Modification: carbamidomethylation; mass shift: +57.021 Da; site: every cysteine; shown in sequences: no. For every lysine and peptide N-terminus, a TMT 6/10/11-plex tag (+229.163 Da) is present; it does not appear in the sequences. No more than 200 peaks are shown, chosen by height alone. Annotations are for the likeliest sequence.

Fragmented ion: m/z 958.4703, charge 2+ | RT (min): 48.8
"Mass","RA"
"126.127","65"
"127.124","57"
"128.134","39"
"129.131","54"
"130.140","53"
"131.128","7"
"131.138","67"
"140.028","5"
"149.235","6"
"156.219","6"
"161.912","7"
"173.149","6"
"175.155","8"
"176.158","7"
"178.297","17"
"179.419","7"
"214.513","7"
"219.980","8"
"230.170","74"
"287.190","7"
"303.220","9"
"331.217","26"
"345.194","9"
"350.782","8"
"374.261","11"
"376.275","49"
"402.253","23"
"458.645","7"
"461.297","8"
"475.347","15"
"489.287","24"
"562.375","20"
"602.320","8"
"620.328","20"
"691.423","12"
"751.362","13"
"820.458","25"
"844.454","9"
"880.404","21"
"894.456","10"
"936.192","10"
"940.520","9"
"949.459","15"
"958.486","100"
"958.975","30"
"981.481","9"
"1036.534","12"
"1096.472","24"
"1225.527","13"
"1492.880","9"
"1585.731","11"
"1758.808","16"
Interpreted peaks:
126.127 → reporter
127.124 → reporter
128.134 → reporter
129.131 → reporter
130.140 → reporter
131.138 → reporter
230.170 → whole tag
303.220 → a1
331.217 → b1
374.261 → a2
376.275 → y1
402.253 → b2
461.297 → a3
475.347 → y2
489.287 → b3
562.375 → y3
602.320 → b4-18
620.328 → b4
691.423 → y4
751.362 → b5
820.458 → y5
880.404 → b6
949.459 → precursor-18^2+
1036.534 → y7
1096.472 → b8
1225.527 → b9
1585.731 → y12
Ranked matches:
* TASMMETDEESVK (very high)
Elemental formula: C73[13C]8H136N16[15N]2O30S2
Calculated monoisotopic mass: 1914.9320 Da
Explained intensity: 70%
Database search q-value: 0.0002
Protein match: Solute carrier family 25 member 36 (Slc25a36, Q922G0)
Protein positions: 209-221
Order not fixed by the main ion series: T7-D8

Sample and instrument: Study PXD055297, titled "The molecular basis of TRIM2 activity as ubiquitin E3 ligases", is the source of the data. Species in the dataset: Homo sapiens and Mus musculus. Recorded for this sample: method: TMT isobaric labelling, high pH reversed-phase fractionation, nanoLC-MS/MS DDA; fraction: fraction 7. Protease for the digest: trypsin. Method used for fragmentation: HCD.